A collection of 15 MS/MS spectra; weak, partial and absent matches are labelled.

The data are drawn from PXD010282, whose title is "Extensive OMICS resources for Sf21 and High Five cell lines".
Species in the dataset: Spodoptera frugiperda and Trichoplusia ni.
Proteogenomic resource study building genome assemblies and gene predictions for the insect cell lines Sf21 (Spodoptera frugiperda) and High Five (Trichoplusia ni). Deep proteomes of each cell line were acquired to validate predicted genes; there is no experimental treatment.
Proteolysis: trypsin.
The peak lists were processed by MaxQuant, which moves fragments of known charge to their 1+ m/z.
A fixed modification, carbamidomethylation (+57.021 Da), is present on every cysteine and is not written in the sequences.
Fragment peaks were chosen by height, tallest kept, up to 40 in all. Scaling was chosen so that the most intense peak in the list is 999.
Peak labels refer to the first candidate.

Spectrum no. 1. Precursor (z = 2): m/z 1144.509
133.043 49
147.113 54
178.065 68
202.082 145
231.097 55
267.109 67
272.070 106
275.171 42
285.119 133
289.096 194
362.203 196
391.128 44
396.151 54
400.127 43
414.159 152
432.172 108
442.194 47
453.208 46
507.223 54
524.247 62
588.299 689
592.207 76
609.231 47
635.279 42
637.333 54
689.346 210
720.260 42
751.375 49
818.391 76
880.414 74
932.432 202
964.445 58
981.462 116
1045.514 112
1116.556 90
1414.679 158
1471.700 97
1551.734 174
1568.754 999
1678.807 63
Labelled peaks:
- 147.113: y1
- 275.171: y2
- 362.203: y3
- 588.299: y5
- 689.346: y6
- 818.391: y7
- 932.432: y8
- 1045.514: y9
- 1116.556: y10
- 1414.679: y13
- 1471.700: y14
- 1568.754: y15
- 202.082: b2
- 432.172: b4
- 592.207: b5
- 720.260: b6
- 1551.734: y15-NH3
- 1678.807: y16-H2O
- 285.119: b3-H2O
- 414.159: b4-H2O
- 231.097: TE internal
- 289.096: CQ internal
- 391.128: TEC internal
- 442.194: NETP internal
- 453.208: PGPSN internal
- 524.247: PGPSNA internal
- 133.043: imm. C(cam)
Peptide: NSTECQPGPSNALNETPESQK (prob. 99%)

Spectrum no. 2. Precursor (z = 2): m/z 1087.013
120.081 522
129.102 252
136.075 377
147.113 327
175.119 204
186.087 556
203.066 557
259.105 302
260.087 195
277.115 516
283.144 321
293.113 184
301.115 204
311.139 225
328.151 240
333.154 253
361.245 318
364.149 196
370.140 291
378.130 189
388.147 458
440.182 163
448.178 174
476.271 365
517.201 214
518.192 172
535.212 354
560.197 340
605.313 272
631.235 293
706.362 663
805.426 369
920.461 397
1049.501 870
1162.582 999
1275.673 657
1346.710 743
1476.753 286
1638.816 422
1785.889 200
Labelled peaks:
- 147.113: y1
- 361.245: y3
- 476.271: y4
- 605.313: y5
- 706.362: y6
- 805.426: y7
- 920.461: y8
- 1049.501: y9
- 1162.582: y10
- 1275.673: y11
- 1346.710: y12
- 1638.816: y14
- 1785.889: y15
- 203.066: b2
- 260.087: b3
- 388.147: b4
- 535.212: b5
- 129.102: y1-H2O
- 370.140: b4-H2O
- 517.201: b5-H2O
- 518.192: b5-NH3
- 186.087: GQ internal
- 283.144: FY-CO internal
- 293.113: YE internal
- 301.115: DGQ internal
- 311.139: FY internal
- 333.154: GQF internal
- 364.149: YEA internal
- 440.182: FYE internal
- 120.081: imm. F
- 136.075: imm. Y
Peptide: SDGQFYEALIEDVTEDTLK (prob. 99%)

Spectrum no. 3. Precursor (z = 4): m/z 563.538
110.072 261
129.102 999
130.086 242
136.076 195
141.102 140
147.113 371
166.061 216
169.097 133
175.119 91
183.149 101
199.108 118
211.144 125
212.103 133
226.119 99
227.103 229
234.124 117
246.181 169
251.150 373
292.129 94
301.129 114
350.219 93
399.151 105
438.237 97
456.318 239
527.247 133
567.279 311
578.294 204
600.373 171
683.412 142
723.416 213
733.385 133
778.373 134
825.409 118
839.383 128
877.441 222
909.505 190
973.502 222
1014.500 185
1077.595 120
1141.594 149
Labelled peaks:
- 147.113: y1
- 246.181: y2
- 456.318: y4
- 600.373: y6
- 973.502: y9
- 1141.594: y11
- 129.102: y1-H2O
- 130.086: y1-NH3
- 683.412: y7-CH4SO
- 909.505: y9-CH4SO
- 1077.595: y11-CH4SO
- 825.409: y16-H2O++
- 212.103: b2-H2O
- 438.237: b4-NH3
- 567.279: b5-NH3
- 399.151: PADD internal
- 527.247: PADDK internal
Peptide: QTKPEPADDKPAPEM(ox)GSPLVK (prob. 90%)

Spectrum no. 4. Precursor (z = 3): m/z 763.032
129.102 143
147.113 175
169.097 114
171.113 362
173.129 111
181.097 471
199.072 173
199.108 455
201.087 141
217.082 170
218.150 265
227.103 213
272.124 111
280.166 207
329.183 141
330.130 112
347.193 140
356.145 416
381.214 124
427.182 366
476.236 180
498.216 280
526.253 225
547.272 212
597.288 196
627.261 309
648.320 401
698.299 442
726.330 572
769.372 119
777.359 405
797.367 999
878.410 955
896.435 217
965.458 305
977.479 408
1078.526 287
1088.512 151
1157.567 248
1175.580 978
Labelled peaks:
- 147.113: y1
- 218.150: y2
- 347.193: y3
- 476.236: y4
- 547.272: y5
- 648.320: y6
- 777.359: y7
- 878.410: y8
- 977.479: y9
- 1078.526: y10
- 1175.580: y11
- 526.253: b5
- 597.288: b6
- 726.330: b7
- 797.367: b8
- 896.435: b9
- 129.102: y1-H2O
- 329.183: y3-H2O
- 1157.567: y11-H2O
- 965.458: b10-H2O
- 769.372: a8
- 171.113: AV internal
- 181.097: PT-H2O internal
- 199.072: SE-H2O internal
- 199.108: PT internal
- 201.087: EA internal
- 217.082: SE internal
- 227.103: PE internal
- 272.124: EAA internal
- 330.130: EEA internal
- 356.145: PEE internal
- 427.182: PEEA internal
- 498.216: PEEAA internal
- 627.261: PEEAAE internal
Peptide: VPEEAAEAVSEPTVTETAEEAK (prob. 99%)

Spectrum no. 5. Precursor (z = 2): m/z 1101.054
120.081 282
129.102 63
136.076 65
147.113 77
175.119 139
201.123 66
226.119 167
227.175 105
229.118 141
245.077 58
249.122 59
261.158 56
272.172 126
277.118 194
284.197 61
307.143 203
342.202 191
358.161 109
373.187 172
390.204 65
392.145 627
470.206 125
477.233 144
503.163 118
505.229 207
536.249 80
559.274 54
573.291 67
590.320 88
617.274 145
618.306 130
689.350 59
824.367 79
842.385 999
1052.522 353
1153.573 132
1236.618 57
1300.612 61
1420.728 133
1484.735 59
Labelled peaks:
- 147.113: y1
- 307.143: y2
- 470.206: y3
- 617.274: y4
- 842.385: y6
- 1052.522: y8
- 1153.573: y9
- 1300.612: y10
- 1484.735: y12
- 277.118: b2
- 392.145: b3
- 505.229: b4
- 129.102: y1-H2O
- 1420.728: y12-CH4SO
- 249.122: a2
- 477.233: a4
- 201.123: DL-CO internal
- 226.119: PQ internal
- 227.175: LL internal
- 229.118: DL internal
- 245.077: ED internal
- 284.197: LVA internal
- 342.202: DLL internal
- 358.161: EDL internal
- 373.187: PQF internal
- 536.249: PQFY internal
- 120.081: imm. F
- 136.076: imm. Y
Peptide: FEDLLVALM(ox)TPLPQFYCK (prob. 99%)

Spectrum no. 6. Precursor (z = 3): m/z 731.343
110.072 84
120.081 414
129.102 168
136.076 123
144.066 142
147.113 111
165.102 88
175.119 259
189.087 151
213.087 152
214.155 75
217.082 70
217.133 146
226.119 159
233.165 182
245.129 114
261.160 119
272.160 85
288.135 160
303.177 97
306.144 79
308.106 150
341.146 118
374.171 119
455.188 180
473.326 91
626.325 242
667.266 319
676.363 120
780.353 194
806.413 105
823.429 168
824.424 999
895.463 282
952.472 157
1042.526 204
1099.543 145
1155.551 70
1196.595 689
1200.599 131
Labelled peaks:
- 147.113: y1
- 676.363: y6
- 823.429: y7
- 952.472: y8
- 1099.543: y9
- 1196.595: y10
- 217.082: b2
- 129.102: y1-H2O
- 189.087: a2
- 341.146: PQD internal
- 374.171: PFE internal
- 455.188: PQDN internal
- 667.266: PQDNPD internal
- 120.081: imm. F
Peptide: DTPQDNPDIPFEFSEANKK (prob. 90%)

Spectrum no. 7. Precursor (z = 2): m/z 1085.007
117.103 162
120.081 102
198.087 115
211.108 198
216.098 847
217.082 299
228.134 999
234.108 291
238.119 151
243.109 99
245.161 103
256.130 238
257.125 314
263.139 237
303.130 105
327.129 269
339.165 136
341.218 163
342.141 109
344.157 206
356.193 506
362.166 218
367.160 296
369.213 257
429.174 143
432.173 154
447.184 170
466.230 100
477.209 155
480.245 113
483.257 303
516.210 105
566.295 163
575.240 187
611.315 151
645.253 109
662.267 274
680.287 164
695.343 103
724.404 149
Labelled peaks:
- 234.108: y2
- 362.166: y3
- 680.287: y7
- 228.134: b2
- 356.193: b3
- 611.315: b6
- 724.404: b7
- 216.098: y2-H2O
- 217.082: y2-NH3
- 344.157: y3-H2O
- 432.173: y4-NH3
- 575.240: y6-H2O
- 211.108: b2-NH3
- 339.165: b3-NH3
- 238.119: PSA-H2O internal
- 243.109: QN internal
- 256.130: PSA internal
- 257.125: QQ internal
- 303.130: NTS internal
- 369.213: PSAL internal
- 483.257: PSALN internal
- 120.081: imm. F
Peptide: VQQPSALNTSTFSQSGSSQNT (prob. 90%)

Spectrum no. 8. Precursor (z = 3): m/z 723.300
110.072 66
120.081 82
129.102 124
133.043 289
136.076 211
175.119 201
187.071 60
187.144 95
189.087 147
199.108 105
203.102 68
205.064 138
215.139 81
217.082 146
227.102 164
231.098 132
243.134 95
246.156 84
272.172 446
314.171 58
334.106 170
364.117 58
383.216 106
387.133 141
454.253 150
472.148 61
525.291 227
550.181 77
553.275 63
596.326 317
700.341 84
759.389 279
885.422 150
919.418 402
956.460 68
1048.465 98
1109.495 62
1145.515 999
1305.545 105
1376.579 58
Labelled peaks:
- 175.119: y1
- 246.156: y2
- 383.216: y3
- 454.253: y4
- 525.291: y5
- 596.326: y6
- 759.389: y7
- 919.418: y8
- 1048.465: y9
- 1145.515: y10
- 1305.545: y11
- 1376.579: y12
- 217.082: b2
- 364.117: b3
- 550.181: b5
- 189.087: a2
- 187.071: GE internal
- 199.108: PE-CO internal
- 205.064: M(ox)G internal
- 215.139: EI-CO internal
- 227.102: PE internal
- 243.134: EI internal
- 314.171: IEA internal
- 334.106: EM(ox)G internal
- 387.133: CPE internal
- 110.072: imm. H
- 133.043: imm. C(cam)
- 136.076: imm. Y
Peptide: SEM(ox)GEIEACPECYAAAHAR (prob. 99%)

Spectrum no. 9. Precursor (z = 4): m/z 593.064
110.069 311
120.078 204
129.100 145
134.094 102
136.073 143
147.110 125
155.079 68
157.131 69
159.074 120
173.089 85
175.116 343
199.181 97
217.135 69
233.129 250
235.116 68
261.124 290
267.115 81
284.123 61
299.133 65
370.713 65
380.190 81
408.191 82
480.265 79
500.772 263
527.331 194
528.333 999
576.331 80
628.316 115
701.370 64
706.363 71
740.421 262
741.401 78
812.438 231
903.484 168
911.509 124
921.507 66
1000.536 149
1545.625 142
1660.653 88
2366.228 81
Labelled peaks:
- 175.116: y1
- 628.316: y6
- 741.401: y7
- 812.438: y8
- 911.509: y9
- 173.089: a2
- 380.190: LEH internal
- 110.069: imm. H
Peptide: EAAALEHAATLTAAHVALSAAHSR (prob. 60%)

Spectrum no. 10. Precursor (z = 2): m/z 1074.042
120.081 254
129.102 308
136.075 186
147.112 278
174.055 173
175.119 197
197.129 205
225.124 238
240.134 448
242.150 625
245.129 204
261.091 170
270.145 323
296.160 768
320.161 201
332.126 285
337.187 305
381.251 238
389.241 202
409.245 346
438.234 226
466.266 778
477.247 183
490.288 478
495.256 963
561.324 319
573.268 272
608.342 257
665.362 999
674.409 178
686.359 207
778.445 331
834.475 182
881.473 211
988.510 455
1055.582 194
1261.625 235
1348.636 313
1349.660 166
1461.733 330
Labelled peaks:
- 147.112: y1
- 389.241: y3
- 490.288: y4
- 561.324: y5
- 674.409: y6
- 1261.625: y11
- 1348.636: y12
- 1461.733: y13
- 242.150: b3
- 573.268: b6
- 686.359: b7
- 129.102: y1-H2O
- 332.126: MEA internal
Peptide: GALMEALLSAEEEELATLEK (prob. 99%)

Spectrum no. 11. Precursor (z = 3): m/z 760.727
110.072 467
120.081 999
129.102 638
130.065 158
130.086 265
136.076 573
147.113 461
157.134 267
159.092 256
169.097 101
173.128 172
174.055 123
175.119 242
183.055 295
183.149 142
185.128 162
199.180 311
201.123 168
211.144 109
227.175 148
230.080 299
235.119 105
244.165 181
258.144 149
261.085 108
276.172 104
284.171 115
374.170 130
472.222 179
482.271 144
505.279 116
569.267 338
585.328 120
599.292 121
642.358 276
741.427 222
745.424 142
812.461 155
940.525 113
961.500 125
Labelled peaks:
- 175.119: y1
- 585.328: y5
- 642.358: y6
- 741.427: y7
- 812.461: y8
- 940.525: y9
- 284.171: y5-H2O++
- 120.081: imm. F
- 136.076: imm. Y
Peptide: YM(ox)VADKFVELQQAVGPELAR (prob. 90%)

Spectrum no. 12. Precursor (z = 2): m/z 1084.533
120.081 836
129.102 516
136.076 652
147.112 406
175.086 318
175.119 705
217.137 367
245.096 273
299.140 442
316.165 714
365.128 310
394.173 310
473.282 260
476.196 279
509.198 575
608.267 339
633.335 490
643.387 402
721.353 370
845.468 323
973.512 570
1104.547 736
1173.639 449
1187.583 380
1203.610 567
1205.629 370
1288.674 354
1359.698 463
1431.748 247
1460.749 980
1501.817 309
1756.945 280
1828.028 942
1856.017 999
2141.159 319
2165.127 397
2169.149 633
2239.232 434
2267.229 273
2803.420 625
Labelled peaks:
- 175.119: y1
- 473.282: y5
- 845.468: y8
- 1173.639: y11
- 1288.674: y12
- 1359.698: y13
- 1460.749: y14
- 136.076: imm. Y
Peptide: AGTDYSITADSQICVIAAGVR (prob. 90%)

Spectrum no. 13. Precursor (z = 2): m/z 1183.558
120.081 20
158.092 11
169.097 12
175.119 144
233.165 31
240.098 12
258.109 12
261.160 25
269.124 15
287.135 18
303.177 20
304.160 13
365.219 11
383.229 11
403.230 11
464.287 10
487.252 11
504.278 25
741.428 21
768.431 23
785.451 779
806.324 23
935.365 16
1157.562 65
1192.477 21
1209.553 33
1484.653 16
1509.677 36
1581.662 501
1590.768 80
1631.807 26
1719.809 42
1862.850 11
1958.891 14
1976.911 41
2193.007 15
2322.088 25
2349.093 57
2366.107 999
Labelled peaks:
- 175.119: y1
- 304.160: y2
- 403.230: y3
- 504.278: y4
- 785.451: y7
- 1157.562: y10
- 1590.768: y14
- 1719.809: y15
- 1976.911: y17
- 261.160: b2
- 1209.553: b10
- 1581.662: b13
- 1862.850: b16
- 158.092: y1-NH3
- 287.135: y2-NH3
- 487.252: y4-NH3
- 768.431: y7-NH3
- 1958.891: y17-H2O
- 233.165: a2
- 2366.107: prec
- 169.097: PA internal
- 240.098: EQ-H2O internal
- 258.109: EQ internal
- 383.229: PAIT internal
- 120.081: imm. F
Peptide: FLEQEEGGYRPCDPAITVER (prob. 99%)

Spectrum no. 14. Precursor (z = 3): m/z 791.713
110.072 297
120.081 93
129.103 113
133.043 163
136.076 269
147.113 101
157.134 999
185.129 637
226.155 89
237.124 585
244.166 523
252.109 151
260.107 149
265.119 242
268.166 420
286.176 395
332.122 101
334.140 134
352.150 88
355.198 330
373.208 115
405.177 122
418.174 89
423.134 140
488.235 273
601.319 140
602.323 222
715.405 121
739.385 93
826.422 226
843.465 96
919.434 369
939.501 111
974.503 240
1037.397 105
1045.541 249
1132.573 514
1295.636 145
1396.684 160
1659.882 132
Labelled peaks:
- 602.323: y5
- 739.385: y6
- 826.422: y7
- 939.501: y8
- 1659.882: y15
- 252.109: b2
- 1037.397: b9
- 110.072: imm. H
Peptide: HNMEDSPPEVANLISHAVQER (prob. 90%)

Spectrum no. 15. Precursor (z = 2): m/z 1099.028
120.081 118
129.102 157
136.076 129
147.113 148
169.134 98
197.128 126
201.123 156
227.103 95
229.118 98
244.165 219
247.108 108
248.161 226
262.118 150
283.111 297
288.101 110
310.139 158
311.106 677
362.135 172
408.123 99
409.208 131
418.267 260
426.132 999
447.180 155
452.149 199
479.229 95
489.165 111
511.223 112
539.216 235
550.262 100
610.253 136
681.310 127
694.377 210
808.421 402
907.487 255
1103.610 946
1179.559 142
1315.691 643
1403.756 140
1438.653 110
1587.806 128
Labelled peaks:
- 147.113: y1
- 248.161: y2
- 418.267: y4
- 694.377: y6
- 808.421: y7
- 907.487: y8
- 1103.610: y10
- 1315.691: y12
- 1587.806: y15
- 311.106: b2
- 426.132: b3
- 539.216: b4
- 610.253: b5
- 129.102: y1-H2O
- 247.108: b2-CH4SO
- 362.135: b3-CH4SO
- 408.123: b3-H2O
- 283.111: a2
- 511.223: a4
- 169.134: PV-CO internal
- 197.128: PV internal
- 201.123: DL-CO internal
- 229.118: DL internal
- 262.118: NF internal
- 310.139: PDP internal
- 409.208: PDPV internal
- 120.081: imm. F
- 136.076: imm. Y
Peptide: M(ox)YDLASANPDPVVNFEGITK (prob. 99%)